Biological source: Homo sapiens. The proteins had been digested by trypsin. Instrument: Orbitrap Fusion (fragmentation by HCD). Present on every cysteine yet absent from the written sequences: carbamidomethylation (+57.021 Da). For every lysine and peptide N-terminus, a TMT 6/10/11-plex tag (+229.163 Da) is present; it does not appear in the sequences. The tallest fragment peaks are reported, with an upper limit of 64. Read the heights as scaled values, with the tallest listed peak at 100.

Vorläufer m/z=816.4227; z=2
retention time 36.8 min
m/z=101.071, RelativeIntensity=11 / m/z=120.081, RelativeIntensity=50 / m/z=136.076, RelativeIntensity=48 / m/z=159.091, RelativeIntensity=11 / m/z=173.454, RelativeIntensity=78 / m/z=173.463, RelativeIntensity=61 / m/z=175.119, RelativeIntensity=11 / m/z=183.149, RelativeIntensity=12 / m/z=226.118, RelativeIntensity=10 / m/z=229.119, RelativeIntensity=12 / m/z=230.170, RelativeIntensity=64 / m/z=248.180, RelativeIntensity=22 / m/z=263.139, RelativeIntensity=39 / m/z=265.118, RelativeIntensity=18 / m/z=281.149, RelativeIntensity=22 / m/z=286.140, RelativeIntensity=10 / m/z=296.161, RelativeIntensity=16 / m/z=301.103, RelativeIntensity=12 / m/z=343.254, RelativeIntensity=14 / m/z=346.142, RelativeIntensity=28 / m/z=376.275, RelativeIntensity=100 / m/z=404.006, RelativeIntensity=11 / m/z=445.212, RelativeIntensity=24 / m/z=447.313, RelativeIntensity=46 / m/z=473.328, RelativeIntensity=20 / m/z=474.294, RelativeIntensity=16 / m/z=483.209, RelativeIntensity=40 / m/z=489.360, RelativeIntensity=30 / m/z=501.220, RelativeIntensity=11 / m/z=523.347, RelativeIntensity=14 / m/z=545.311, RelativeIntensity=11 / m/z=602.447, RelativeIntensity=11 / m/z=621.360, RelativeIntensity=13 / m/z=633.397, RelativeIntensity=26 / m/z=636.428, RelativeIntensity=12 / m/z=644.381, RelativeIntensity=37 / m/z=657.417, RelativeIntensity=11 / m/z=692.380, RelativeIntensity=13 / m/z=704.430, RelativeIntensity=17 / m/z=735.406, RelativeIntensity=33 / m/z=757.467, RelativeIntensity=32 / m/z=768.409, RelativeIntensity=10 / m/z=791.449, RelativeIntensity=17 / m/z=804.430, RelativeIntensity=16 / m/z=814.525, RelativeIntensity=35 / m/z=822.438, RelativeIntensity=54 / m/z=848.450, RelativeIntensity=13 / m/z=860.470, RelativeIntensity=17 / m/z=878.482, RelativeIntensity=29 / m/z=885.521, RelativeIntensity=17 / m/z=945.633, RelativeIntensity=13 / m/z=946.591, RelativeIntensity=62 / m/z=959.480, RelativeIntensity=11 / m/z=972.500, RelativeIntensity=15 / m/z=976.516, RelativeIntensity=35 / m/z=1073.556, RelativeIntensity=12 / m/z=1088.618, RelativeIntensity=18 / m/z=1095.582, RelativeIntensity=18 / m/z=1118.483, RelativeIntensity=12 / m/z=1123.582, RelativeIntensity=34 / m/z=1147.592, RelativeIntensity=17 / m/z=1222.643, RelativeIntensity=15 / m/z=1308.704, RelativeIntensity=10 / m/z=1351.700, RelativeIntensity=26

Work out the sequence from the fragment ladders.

With a charge of 2+, the precursor at m/z 816.4227 amounts to 1630.831 Da as a neutral molecule.

Beginning at a proton (1.007), read the b ions from the N-terminus:
b1 343.254: +342.247 = L/I with the terminal +229.16
b2 474.294: +131.040 = M
b3 621.360: +147.066 = F
b4 735.406: +114.046 = N
b5 822.438: +87.032 = S
b7 976.516: +154.078 = a gap consistent with G + P
b8 1123.582: +147.066 = F
b9 1222.643: +99.061 = V
b10 1351.700: +129.057 = E
From: last b ion; to: whole peptide (MH+ - H2O); difference: 262.13 = a gap consistent with V + Y

From these steps alone: LMFNS(154.078 Da)FVE(262.13 Da). L = Leu or Ile.

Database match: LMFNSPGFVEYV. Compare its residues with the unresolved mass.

PG accounts for the 154.078 gap (calc. 154.074).
YV accounts for the 262.13 gap (calc. 262.132).
The peptide's calculated mass is 1630.827 Da.

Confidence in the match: very strong, 99%
Peaks accounted for:
cleaved tag	230.170
b5	822.438
immonium F	120.081
immonium Y	136.076
y2-H2O	263.139
b7	976.516
b8	1123.582
b4	735.406
b10	1351.700
y2	281.149
a8	1095.582
b2	474.294
b5-H2O	804.430
b9	1222.643
b1	343.254
b3	621.360
b7-NH3	959.480